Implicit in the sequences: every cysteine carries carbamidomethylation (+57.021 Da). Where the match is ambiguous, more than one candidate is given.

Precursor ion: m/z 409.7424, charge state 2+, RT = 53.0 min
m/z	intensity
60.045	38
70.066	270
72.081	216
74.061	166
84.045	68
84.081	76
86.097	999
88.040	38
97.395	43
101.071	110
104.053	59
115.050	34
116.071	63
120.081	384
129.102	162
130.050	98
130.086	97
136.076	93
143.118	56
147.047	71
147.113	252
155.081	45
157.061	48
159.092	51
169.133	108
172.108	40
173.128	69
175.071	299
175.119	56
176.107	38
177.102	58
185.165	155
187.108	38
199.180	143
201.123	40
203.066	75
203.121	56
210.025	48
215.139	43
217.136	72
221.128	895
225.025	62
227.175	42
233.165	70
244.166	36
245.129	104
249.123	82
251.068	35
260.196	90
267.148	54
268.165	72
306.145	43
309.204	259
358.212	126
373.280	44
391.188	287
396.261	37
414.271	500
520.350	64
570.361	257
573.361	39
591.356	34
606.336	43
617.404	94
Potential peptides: {"TFGVPGLK": 0.95}
Mods: none
Elemental formula: C39H63N9O10
Calculated mass: 817.4698 Da
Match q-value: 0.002
From protein: 4-hydroxy-2-oxoglutarate aldolase, mitochondrial (PLOB_00030398, A0ABN8P089)
Protein positions: 313-320
Protein's organism: Porites lobata
Observed mass: 817.470 Da
Order not fixed by the main ion series: T1-F2, P5-G6
Interpreted peaks: 70.066 [P immonium], 72.081 [V immonium], 74.061 [a1], 84.081 [K-NH3 immonium], 86.097 [L/I immonium], 120.081 [F immonium], 129.102 [y1-H2O], 130.086 [y1-NH3], 147.113 [y1], 155.081 [int. PG], 221.128 [a2], 249.123 [b2], 260.196 [y2], 268.165 [int. PGL], 306.145 [b3], 396.261 [y4-H2O], 414.271 [y4], 570.361 [y6]

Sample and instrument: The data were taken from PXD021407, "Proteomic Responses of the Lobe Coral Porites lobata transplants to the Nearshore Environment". Sample organism: Porites lobata. Recorded for this sample: material: coral fragment; extract: host S9 post-mitochondrial protein fraction, tryptic digest. The enzyme used for digestion was trypsin. Precursors were fragmented using HCD; instrument: Q Exactive.